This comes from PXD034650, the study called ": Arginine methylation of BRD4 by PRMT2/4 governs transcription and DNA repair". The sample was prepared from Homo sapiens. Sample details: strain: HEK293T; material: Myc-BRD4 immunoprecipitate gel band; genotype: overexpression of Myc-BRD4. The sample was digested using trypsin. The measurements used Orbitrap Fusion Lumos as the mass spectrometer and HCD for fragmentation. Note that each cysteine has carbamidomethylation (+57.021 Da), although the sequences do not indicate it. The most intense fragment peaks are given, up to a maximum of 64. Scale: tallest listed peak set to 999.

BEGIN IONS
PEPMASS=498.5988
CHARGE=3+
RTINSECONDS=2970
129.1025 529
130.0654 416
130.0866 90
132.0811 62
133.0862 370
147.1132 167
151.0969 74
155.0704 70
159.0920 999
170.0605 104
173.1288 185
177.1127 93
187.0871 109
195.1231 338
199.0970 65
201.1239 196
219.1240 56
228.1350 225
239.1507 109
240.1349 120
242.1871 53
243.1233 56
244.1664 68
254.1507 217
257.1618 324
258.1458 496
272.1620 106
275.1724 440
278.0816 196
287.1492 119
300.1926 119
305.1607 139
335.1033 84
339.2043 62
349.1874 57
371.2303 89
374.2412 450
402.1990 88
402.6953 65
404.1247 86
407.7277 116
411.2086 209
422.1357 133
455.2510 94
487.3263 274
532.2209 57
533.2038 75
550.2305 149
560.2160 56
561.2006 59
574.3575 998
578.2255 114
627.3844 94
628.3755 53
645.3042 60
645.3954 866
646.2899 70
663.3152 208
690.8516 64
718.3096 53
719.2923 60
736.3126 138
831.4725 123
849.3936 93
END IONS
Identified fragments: 129.10: y1-H2O; 130.09: y1-NH3; 147.11: y1; 159.09: immonium W; 173.13: internal SL-CO; 201.12: internal SL; 228.14: internal VQ; 242.19: b2; 244.17: y4 2+; 254.15: internal ASL-H2O; 257.16: y2-H2O; 258.15: y2-NH3; 272.16: internal ASL; 275.17: y2; 278.08: internal NM(diox); 300.19: internal SLV; 335.10: internal NM(diox)G; 339.20: b3-NH3; 371.23: internal ASLV; 374.24: y3; 407.73: y7-NH3 2+; 422.14: internal NM(diox)GS; 487.33: y4; 574.36: y5; 627.38: y6-H2O; 645.30: b6-H2O; 645.40: y6; 646.29: b6-NH3; 663.32: b6; 690.85: y12 2+; 831.47: y7; 849.39: b7
Proposed peptides:
1. IKNM(diox)GSWASLVQK [0.85]
2. something unlisted [0.15]
Formula: C65H108N18O20S
Error: +2.5 ppm
Explained intensity: 69%
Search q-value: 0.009
Source protein: Bromodomain-containing protein 4 (BRD4, O60885)
Position in protein: 1196-1208
Species: Homo sapiens